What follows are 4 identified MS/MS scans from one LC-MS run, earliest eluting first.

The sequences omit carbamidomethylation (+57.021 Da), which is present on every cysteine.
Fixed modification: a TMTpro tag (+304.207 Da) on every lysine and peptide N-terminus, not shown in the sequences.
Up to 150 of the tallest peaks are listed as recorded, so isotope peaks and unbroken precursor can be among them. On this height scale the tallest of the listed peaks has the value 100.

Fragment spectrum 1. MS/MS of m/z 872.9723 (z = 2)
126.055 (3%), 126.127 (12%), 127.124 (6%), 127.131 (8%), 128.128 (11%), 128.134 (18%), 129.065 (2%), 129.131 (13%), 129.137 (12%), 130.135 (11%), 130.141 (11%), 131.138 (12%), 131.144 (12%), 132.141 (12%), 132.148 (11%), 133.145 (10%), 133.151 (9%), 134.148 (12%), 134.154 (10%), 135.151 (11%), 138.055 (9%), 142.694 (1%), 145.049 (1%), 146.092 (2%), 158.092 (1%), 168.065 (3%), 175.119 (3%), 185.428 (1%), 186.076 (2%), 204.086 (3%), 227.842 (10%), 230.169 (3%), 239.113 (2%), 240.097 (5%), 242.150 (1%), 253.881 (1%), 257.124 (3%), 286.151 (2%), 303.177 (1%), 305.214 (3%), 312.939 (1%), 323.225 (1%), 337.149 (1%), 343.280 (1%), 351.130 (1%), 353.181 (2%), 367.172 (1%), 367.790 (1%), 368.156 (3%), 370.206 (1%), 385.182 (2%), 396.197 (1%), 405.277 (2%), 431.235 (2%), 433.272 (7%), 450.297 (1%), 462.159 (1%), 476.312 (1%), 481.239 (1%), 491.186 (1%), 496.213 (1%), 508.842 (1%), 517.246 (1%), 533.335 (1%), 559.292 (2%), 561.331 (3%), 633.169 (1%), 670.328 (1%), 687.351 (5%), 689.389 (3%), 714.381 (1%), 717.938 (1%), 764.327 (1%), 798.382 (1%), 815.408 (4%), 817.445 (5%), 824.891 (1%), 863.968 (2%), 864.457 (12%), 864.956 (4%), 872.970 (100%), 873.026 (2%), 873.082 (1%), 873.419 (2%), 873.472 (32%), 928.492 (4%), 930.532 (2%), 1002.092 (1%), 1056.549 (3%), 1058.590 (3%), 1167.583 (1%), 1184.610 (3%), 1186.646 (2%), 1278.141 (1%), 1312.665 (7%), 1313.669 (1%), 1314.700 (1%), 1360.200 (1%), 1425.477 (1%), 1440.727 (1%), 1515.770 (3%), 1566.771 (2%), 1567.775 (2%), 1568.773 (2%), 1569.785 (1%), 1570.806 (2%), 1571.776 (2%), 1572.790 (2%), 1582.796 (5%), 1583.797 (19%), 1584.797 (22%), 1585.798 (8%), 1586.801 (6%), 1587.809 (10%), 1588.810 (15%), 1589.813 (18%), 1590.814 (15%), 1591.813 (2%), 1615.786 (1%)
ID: QQQQLQQQQQR - 99%
Modifications: only the fixed ones
Mass error: -0.0 ppm
Peak identities: y1 +R 175.12 | y2 +Q 303.18 | y3 +Q 431.24 | y4 +Q 559.29 | y5 +Q 687.35 | y6 +Q 815.41 | y7 +L 928.49 | y8 +Q 1056.55 | y9 +Q 1184.61 | y10 +Q 1312.67 | b1 +Q 433.27 | b2 +Q 561.33 | b3 +Q 689.39 | b4 +Q 817.45 | b5 +L 930.53 | b6 +Q 1058.59 | b7 +Q 1186.65 | b8 +Q 1314.70 | y1-NH3 158.09 | y2-NH3 286.15 | y5-NH3 670.33 | y6-NH3 798.38 | y9-NH3 1167.58 | a1 405.28 | a2 533.34 | precursor-H2O++ 863.97 | precursor-NH3++ 864.46 | precursor++ 872.97 | QQL internal 370.21 | QQQ internal 385.18 | whole tag 305.21 | reporter 126.13 | reporter 127.12 | reporter 127.13 | reporter 128.13 | reporter 128.13 | reporter 129.13 | reporter 129.14 | reporter 130.14 | reporter 130.14 | reporter 131.14 | reporter 131.14 | reporter 132.14 | reporter 132.15 | reporter 133.15 | reporter 133.15 | reporter 134.15 | reporter 134.15 | reporter 135.15 | precursor-NH3++ M+1 864.96 | y10 M+1 1313.67

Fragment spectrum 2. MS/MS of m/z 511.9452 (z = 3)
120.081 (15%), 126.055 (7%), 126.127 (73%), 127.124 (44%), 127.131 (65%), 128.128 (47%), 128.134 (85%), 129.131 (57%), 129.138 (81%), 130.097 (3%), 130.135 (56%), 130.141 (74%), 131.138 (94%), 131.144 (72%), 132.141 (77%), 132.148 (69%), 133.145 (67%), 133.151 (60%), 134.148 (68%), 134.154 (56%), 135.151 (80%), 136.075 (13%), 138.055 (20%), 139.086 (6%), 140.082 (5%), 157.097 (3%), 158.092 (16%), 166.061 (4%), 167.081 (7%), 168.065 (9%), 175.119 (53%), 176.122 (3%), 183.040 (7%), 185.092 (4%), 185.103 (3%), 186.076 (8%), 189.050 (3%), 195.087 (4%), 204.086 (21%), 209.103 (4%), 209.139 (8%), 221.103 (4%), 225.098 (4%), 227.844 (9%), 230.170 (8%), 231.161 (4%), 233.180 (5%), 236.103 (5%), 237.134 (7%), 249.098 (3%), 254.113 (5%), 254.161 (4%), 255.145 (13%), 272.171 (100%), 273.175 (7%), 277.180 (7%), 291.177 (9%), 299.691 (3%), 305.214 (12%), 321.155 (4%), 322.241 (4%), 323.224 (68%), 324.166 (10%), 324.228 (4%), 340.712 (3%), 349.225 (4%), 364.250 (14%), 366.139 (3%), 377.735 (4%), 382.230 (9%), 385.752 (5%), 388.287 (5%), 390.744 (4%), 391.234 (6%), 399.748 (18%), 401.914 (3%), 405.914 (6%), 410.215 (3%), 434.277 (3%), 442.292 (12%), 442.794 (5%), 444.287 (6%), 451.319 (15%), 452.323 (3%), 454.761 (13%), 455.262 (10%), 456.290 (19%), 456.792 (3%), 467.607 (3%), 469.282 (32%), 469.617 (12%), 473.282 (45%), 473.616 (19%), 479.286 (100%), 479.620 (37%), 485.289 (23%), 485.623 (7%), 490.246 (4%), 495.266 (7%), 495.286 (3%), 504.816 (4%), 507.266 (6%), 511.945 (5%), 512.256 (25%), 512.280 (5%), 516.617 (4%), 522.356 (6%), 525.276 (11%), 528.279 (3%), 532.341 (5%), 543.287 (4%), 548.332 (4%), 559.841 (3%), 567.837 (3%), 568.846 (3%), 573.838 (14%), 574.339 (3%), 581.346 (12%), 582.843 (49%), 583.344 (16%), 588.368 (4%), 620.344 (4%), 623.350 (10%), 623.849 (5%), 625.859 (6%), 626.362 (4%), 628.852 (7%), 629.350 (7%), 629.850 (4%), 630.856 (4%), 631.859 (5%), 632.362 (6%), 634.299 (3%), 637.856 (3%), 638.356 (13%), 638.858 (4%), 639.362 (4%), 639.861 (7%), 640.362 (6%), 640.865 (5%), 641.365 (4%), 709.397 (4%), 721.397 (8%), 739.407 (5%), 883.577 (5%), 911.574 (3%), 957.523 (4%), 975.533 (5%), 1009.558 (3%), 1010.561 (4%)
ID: RHVTLPSS(ph)PR - 99%
Modifications: phosphorylation on S8
Mass error: -0.7 ppm
Peak identities: y1 +R 175.12 | y2 +P 272.17 | b1++ +R 231.16 | b2++ +H 299.69 | b3++ +V 349.23 | b4++ +T 399.75 | b5 +L 911.57 | b5++ 456.29 | b6++ +P 504.82 | b7++ +S 548.33 | y1-NH3 158.09 | y2-H2O 254.16 | y2-NH3 255.15 | y5-H3PO4 525.28 | y6-H3PO4 638.36 | y7-H3PO4 739.41 | y9-H3PO4 975.53 | b2-NH3 581.35 | b2-NH3++ 291.18 | b3-NH3++ 340.71 | b4-H2O++ 390.74 | b4-NH3++ 391.23 | b8-H3PO4++ 582.84 | a5 883.58 | precursor-H3PO4+++ 479.29 | precursor+++ 511.95 | PS-CO internal 157.10 | PS-H2O internal 167.08 | PS internal 185.09 | HV-CO internal 209.14 | HV internal 237.13 | whole tag 305.21 | reporter 126.13 | reporter 127.12 | reporter 127.13 | reporter 128.13 | reporter 128.13 | reporter 129.13 | reporter 129.14 | reporter 130.14 | reporter 130.14 | reporter 131.14 | reporter 131.14 | reporter 132.14 | reporter 132.15 | reporter 133.15 | reporter 133.15 | reporter 134.15 | reporter 134.15 | reporter 135.15 | y1 M+1 176.12 | y2 M+1 273.18 | b5++ M+1 456.79 | precursor-H3PO4+++ M+1 479.62 | precursor+++ M+1 512.28 | b8-H3PO4++ M+1 583.34 | y6-H3PO4 M+1 639.36

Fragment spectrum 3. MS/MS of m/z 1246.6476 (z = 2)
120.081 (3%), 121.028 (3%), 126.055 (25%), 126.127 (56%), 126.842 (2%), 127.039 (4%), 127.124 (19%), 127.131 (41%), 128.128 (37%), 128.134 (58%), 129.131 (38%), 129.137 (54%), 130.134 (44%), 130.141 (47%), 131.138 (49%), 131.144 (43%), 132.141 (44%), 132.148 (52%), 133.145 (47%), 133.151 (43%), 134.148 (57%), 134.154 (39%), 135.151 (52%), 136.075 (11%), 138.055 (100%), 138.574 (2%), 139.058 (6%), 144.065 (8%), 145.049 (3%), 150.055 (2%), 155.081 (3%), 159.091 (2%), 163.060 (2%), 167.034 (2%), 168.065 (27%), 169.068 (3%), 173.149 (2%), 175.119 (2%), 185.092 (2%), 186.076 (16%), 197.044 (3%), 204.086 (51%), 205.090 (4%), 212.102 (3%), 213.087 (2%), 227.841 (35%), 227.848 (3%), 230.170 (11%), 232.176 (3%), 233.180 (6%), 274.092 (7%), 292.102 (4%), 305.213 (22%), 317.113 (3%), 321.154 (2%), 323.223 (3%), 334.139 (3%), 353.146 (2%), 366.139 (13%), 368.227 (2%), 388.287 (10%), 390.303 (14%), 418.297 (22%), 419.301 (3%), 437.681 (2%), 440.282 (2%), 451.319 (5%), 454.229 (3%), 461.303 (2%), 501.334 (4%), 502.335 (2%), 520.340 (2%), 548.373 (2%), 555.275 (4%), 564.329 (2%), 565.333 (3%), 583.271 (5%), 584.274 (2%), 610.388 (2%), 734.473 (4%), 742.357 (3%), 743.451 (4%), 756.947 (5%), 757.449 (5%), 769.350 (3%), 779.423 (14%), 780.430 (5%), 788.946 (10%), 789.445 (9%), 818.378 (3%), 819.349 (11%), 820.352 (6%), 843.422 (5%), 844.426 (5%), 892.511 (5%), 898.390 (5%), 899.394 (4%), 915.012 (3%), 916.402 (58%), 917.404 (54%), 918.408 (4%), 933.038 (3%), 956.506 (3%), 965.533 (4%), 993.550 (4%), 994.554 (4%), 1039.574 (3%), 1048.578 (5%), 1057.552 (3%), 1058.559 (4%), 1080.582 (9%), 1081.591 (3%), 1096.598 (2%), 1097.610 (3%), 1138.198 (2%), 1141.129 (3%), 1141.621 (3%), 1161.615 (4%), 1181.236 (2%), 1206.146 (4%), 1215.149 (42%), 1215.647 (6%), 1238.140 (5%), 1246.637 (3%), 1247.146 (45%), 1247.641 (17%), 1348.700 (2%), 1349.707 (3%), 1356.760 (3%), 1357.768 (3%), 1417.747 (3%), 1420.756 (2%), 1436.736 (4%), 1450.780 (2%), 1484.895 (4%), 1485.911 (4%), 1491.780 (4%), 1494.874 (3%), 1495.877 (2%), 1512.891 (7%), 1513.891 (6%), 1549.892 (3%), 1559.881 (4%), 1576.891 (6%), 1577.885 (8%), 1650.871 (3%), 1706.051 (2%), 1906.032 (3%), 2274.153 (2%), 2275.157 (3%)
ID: IM(ox)YDLTSKPPGTTEWE - 99%
Modifications: oxidation on M2
Mass error: +0.2 ppm
Peak identities: y2 +WE 334.14 | y7 819.35 | y8 +P 916.40 | y9 +K 1348.70 | b1 +I 418.30 | b2 +M(ox) 565.33 | b4 +YD 843.42 | b5 +L 956.51 | b6 +T 1057.55 | b8 +SK 1576.89 | b8++ 788.95 | y8-H2O 898.39 | b2-CH4SO 501.33 | b4-CH4SO 779.42 | b5-CH4SO 892.51 | b6-CH4SO 993.55 | b7-CH4SO 1080.58 | b8-CH4SO 1512.89 | a1 390.30 | precursor-NH3++ 1238.14 | precursor++ 1246.64 | PPGTT internal 454.23 | PPGTTE internal 583.27 | LTSK internal 734.47 | Y immonium 136.08 | W immonium 159.09 | whole tag 305.21 | reporter 126.13 | reporter 127.12 | reporter 127.13 | reporter 128.13 | reporter 128.13 | reporter 129.13 | reporter 129.14 | reporter 130.13 | reporter 130.14 | reporter 131.14 | reporter 131.14 | reporter 132.14 | reporter 132.15 | reporter 133.15 | reporter 133.15 | reporter 134.15 | reporter 134.15 | reporter 135.15 | b1 M+1 419.30 | b2-CH4SO M+1 502.34 | PPGTTE internal M+1 584.27 | b4-CH4SO M+1 780.43 | b8++ M+1 789.45 | y7 M+1 820.35 | b4 M+1 844.43 | y8-H2O M+1 899.39 | y8 M+1 917.40 | y8 M+2 918.41 | b6-CH4SO M+1 994.55 | b6 M+1 1058.56 | b7-CH4SO M+1 1081.59 | y9 M+1 1349.71 | b8-CH4SO M+1 1513.89 | b8 M+1 1577.89

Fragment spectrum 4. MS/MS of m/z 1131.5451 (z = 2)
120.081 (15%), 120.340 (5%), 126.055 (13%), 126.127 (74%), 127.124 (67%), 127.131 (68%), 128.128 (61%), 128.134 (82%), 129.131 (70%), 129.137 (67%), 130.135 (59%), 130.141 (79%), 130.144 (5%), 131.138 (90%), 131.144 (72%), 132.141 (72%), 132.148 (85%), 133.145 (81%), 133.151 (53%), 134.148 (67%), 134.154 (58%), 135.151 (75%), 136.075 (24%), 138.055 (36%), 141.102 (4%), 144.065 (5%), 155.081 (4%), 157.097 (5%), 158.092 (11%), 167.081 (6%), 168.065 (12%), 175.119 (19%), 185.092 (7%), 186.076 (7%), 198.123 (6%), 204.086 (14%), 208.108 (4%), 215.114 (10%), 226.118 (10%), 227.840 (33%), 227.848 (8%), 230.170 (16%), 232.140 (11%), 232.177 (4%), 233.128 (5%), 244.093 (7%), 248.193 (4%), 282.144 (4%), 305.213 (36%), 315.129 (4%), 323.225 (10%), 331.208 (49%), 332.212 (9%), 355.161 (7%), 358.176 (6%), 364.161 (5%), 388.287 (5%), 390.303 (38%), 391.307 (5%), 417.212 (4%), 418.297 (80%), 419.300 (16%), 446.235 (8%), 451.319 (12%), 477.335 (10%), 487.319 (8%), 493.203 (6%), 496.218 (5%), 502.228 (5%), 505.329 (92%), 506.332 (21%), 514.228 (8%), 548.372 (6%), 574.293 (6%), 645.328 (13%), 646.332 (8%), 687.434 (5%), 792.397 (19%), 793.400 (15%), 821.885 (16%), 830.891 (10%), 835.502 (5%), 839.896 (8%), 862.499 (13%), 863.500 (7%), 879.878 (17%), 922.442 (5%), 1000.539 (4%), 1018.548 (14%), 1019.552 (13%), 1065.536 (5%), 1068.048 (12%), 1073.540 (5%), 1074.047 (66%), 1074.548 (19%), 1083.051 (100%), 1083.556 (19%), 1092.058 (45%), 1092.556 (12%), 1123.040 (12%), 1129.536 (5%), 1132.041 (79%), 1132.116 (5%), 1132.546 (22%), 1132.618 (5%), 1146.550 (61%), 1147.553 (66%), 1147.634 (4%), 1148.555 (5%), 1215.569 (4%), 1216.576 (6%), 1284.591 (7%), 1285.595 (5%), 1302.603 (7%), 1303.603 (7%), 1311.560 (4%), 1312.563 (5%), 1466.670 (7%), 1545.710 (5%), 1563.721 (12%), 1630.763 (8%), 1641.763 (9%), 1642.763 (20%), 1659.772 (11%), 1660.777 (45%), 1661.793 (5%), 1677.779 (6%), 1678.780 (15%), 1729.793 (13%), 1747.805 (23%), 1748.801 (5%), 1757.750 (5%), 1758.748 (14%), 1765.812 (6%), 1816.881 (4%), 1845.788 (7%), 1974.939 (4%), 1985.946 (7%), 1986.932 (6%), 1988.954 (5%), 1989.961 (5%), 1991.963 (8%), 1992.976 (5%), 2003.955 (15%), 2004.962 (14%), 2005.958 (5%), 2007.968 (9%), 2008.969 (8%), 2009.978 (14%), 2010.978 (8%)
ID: LSPPYSS(ph)PQEFAQDVGR - 90%; LSPPYS(ph)SPQEFAQDVGR - 10%
Localization is not certain.
Modifications: phosphorylation on S7
Mass error: +2.9 ppm
Peak identities for the leading candidate: y1 +R 175.12 | y2 +G 232.14 | y3 +V 331.21 | y4 +D 446.24 | y5 +Q 574.29 | y6 +A 645.33 | y7 +F 792.40 | y10 +PQE 1146.55 | y15 1757.75 | b1 +L 418.30 | b2 +S 505.33 | b5 +PPY 862.50 | y1-NH3 158.09 | y2-NH3 215.11 | y11-H3PO4 1215.57 | y12-H3PO4 1302.60 | y15-H3PO4 1659.77 | b2-H2O 487.32 | b7-H3PO4 1018.55 | a1 390.30 | a2 477.34 | SPP internal 282.14 | AQD internal 315.13 | PQE internal 355.16 | PPY internal 358.18 | PQEF internal 502.23 | F immonium 120.08 | Y immonium 136.08 | whole tag 305.21 | reporter 126.13 | reporter 127.12 | reporter 127.13 | reporter 128.13 | reporter 128.13 | reporter 129.13 | reporter 129.14 | reporter 130.14 | reporter 130.14 | reporter 130.14 | reporter 131.14 | reporter 131.14 | reporter 132.14 | reporter 132.15 | reporter 133.15 | reporter 133.15 | reporter 134.15 | reporter 134.15 | reporter 135.15 | y3 M+1 332.21 | a1 M+1 391.31 | b1 M+1 419.30 | b2 M+1 506.33 | y6 M+1 646.33 | y7 M+1 793.40 | b5 M+1 863.50 | b7-H3PO4 M+1 1019.55 | y10 M+1 1147.55 | y10 M+2 1148.56 | y11-H3PO4 M+1 1216.58 | y12-H3PO4 M+1 1303.60

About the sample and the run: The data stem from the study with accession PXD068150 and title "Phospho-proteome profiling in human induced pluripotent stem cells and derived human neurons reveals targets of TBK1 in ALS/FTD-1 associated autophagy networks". The sample originates from Homo sapiens. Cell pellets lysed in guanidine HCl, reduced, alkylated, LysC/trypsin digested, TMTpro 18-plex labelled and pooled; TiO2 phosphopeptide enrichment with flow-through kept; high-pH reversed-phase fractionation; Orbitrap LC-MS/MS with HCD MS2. Proteolysis: trypsin. Fragmentation by HCD.